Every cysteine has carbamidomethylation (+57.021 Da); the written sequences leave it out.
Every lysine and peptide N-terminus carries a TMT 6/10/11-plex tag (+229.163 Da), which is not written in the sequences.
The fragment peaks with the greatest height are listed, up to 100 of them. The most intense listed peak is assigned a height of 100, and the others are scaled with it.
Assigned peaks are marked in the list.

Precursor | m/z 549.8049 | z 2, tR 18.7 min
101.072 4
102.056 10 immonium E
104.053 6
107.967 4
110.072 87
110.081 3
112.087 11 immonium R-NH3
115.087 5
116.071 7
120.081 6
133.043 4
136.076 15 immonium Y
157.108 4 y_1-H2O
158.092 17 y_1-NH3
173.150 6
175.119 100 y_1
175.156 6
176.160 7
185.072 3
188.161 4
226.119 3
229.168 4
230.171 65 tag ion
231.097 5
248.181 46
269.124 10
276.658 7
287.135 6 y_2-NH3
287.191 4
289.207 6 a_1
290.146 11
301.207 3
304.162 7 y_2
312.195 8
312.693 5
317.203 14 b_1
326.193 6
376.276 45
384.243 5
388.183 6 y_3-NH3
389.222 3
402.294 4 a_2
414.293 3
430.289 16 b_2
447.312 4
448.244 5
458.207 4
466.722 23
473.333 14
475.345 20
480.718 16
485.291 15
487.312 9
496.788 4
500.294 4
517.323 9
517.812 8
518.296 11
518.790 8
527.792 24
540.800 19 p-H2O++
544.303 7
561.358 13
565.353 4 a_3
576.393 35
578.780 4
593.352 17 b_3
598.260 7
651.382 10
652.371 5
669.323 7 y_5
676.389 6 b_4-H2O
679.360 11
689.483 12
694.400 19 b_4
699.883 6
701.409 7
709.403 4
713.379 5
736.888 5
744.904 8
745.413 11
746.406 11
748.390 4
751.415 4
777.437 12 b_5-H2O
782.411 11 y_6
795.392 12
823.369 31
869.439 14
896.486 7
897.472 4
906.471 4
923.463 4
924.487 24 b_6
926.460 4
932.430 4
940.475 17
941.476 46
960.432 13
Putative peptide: SLYTTER 98%
Mods: only the fixed ones
Formula: C45[13C]4H80N11[15N]O16
Calculated mass: 1097.5920 Da
Cleavages seen: 6 of 6
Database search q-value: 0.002
Measured neutral mass: 1097.595 Da
Order not fixed by the main ion series: none

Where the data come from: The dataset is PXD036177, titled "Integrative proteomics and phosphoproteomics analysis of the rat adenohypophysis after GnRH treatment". The sample analysed here came from Rattus norvegicus. Sample conditions: material: adenohypophysis; multiplexed conditions: negative control and GnRH (gonadorelin) treated. Digest: trypsin. Spectra were acquired by HCD fragmentation; the instrument was Q Exactive HF.